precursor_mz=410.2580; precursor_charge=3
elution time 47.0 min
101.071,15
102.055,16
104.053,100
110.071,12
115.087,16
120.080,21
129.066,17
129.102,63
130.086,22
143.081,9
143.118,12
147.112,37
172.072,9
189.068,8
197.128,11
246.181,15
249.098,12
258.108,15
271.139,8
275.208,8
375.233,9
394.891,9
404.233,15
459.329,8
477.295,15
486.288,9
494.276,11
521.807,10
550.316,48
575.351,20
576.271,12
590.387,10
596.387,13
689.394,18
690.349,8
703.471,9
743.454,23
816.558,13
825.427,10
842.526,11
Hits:
- AANGVIIITTKK, probability 0.75
- AANGVILITTKK, probability 0.20
The sequence fits with Ile and with Leu.
Measured neutral mass: 1227.752 Da
Ions assigned (first sequence): 147.112: y(1); 275.208: y(2); 590.387: y(5); 703.471: y(6); 816.558: y(7); 143.081: b(2); 129.102: y(1)-H2O; 130.086: y(1)-NH3; 115.087: a(2)
Looks chimeric with: MGAEVFHALKK, 3+, precursor 410.89. Ions: 189.068: b(2); 459.329: y(4); 596.387: y(5); 743.454: y(6); 842.526: y(7)

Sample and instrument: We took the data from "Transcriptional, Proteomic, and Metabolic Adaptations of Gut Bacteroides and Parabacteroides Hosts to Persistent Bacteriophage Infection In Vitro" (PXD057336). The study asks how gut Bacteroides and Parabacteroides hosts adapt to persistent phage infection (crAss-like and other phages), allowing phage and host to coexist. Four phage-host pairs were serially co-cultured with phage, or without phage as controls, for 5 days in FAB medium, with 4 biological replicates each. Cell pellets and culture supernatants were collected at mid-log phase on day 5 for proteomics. Digest: trypsin. The fragmentation method was HCD, and the measurements were made on Orbitrap Exploris 480.